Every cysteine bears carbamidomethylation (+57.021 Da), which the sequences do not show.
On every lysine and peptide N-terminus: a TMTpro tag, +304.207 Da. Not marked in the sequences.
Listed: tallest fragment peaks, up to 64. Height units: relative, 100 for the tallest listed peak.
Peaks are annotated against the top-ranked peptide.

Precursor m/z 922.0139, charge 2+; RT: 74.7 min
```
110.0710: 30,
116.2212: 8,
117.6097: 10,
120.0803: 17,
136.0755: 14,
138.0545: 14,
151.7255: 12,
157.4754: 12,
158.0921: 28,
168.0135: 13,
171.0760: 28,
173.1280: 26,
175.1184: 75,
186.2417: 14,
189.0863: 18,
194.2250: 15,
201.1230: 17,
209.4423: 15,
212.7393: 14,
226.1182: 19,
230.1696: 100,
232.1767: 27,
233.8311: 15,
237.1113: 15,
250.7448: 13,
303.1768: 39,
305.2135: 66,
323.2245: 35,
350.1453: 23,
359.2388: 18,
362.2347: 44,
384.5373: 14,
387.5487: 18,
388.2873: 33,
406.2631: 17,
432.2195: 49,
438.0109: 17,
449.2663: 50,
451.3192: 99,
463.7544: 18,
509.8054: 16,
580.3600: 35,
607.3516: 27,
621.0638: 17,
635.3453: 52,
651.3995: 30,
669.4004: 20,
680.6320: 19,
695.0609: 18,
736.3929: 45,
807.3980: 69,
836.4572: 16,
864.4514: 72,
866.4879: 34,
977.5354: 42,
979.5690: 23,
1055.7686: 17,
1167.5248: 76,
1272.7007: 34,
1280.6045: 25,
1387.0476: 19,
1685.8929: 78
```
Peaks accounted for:
  305.2135 tag ion
  362.2347 b1+
  449.2663 b2+
  451.3192 y1+
  580.3600 y2+
  607.3516 a3+
  635.3453 b3+
  651.3995 y3+
  736.3929 b4+
  836.4572 a5+
  864.4514 b5+
  866.4879 y5+
  977.5354 b6+
  979.5690 y6+
Proposed peptide: GSWTQLSQAEK
Confidence: near certain
Mods: only the fixed ones; Chemical formula: C69[13C]14H133N17[15N]4O25; Calculated mass: 1842.0133 Da; Intensity explained: 34%; Backbone bonds with an ion: 9 of 10; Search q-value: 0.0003; Protein: Cytochrome c oxidase subunit 4 isoform 2, mitochondrial (Cox4i2, Q91W29); Organism: Mus musculus; Neutral mass: 1842.013 Da; Residues whose order the peaks leave open: S7-Q8

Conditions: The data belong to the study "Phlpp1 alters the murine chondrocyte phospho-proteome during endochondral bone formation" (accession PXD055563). organism=Mus musculus. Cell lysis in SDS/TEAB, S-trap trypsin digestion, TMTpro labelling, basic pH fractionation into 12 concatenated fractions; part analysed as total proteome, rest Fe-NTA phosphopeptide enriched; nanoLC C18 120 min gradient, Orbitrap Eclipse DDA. Sample conditions: material: chondrocytes; extract: total protein (unenriched); fraction: 09. enzyme=trypsin.